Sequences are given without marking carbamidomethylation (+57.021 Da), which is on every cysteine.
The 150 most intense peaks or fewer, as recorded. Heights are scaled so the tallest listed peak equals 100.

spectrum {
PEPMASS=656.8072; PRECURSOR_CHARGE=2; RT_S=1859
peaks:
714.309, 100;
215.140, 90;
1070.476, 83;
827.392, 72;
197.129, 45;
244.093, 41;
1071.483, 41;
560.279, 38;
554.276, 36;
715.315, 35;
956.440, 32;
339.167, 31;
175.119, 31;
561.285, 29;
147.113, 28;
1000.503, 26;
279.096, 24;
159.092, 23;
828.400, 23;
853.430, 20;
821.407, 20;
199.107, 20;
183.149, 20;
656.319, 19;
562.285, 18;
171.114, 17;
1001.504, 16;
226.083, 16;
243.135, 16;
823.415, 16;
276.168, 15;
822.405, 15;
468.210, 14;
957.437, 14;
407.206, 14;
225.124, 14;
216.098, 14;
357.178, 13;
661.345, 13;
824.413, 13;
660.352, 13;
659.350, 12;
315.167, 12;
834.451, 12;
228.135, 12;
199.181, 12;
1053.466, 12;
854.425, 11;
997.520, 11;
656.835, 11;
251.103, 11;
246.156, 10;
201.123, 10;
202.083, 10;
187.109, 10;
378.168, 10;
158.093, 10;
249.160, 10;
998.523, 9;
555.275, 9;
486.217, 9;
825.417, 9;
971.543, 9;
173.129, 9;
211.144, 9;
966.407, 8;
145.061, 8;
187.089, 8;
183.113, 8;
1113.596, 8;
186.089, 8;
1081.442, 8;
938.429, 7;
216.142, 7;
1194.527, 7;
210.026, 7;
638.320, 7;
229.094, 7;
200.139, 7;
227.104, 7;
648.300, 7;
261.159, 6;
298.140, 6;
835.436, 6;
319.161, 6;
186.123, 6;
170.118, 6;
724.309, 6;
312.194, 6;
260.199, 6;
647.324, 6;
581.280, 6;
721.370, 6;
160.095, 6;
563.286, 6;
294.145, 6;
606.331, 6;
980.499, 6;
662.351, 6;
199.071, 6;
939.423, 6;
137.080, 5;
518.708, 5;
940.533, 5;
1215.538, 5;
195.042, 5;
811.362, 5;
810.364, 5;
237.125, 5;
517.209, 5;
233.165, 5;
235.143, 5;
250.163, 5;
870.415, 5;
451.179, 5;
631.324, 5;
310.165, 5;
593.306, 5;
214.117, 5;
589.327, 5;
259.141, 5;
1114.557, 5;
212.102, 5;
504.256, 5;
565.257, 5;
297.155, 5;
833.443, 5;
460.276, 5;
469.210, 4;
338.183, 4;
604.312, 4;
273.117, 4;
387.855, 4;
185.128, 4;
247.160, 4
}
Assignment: EINELCFMTR
Estimated confidence: 99%
Chemical formula: C55H89N15O18S2
Error: +3.6 ppm
Share of listed intensity explained: 46%
Cleavages seen: 8 of 9
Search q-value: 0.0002
Residues the ladder does not order: E1-I2
Fragment assignments:
y1	175.119
y2	276.168
y3	407.206
y4	554.276
y5	714.309
y6	827.392
y7	956.440
y8	1070.476
b2	243.135
b3	357.178
b4	486.217
y1-NH3	158.093
y2-NH3	259.141
y6-NH3	810.364
y7-H2O	938.429
b2-H2O	225.124
b3-H2O	339.167
b4-H2O	468.210
a2	215.140
prec-NH3++	648.300
internal IN-CO	200.139
internal NE-CO	216.098
internal NE-H2O	226.083
internal IN	228.135
internal NE	244.093
internal NELC	517.209
a2 13C	216.142
b4-H2O 13C	469.210
y4 13C	555.275
y5 13C	715.315
y6-NH3 13C	811.362
y6 13C	828.400
y7 13C	957.437
y8 13C	1071.483
Likely also present: TPIFTYEEAIK/2 at m/z 656.35, with y1 147.113, b2 199.107, y2 260.199, b3 312.194, y4 460.276, y7 853.430, y8 1000.503

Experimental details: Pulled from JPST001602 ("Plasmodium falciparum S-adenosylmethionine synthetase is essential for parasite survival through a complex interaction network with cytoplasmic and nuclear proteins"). The study characterises S-adenosylmethionine synthetase (PfSAMS) of Plasmodium falciparum with a conditional knockdown and proximity-dependent biotin identification (BioID). Parasite lines expressing PfSAMS fused to GFP-BirA were biotin-labelled, and biotinylated proteins from schizonts or gametocytes were enriched on streptavidin and compared with controls to define the PfSAMS interaction network. Recorded for this sample: organism: Plasmodium falciparum; strain: NF54; extract: streptavidin pull-down of biotinylated proteins; method: nanoLC-MS/MS Orbitrap Exploris 480 DDA positive mode. Proteins were proteolysed with trypsin. These are HCD spectra.